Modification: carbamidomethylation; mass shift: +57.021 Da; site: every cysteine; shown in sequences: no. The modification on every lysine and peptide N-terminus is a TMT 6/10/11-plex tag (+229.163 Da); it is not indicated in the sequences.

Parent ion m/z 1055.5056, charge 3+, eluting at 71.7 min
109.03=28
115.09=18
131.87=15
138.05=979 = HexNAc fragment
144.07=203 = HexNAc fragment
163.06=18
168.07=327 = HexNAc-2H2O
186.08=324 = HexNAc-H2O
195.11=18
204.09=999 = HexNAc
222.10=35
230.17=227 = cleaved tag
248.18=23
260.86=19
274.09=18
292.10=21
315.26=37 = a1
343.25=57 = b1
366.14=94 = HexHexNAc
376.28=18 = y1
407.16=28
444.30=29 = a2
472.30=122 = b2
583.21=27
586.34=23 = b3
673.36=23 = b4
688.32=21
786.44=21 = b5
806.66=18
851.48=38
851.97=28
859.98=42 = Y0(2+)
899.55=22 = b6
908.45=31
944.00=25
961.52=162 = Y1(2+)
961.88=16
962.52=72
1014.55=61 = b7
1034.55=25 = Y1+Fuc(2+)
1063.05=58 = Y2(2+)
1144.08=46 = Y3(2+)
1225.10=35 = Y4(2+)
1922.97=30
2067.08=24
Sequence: LENSLLDSQNK carrying about 1445 Da of N-glycan of unsettled composition, taking the precursor as the M+1 isotope peak (confidence 0.90)
Observed mass: 3163.495 Da

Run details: The specimen is from Equus caballus. Recorded for this sample: material: saliva; mixed conditions: acute abdominal disease and healthy horses with pooled internal standard. Proteins were subjected to digestion with trypsin. Tandem mass spectra were obtained on Q Exactive Plus.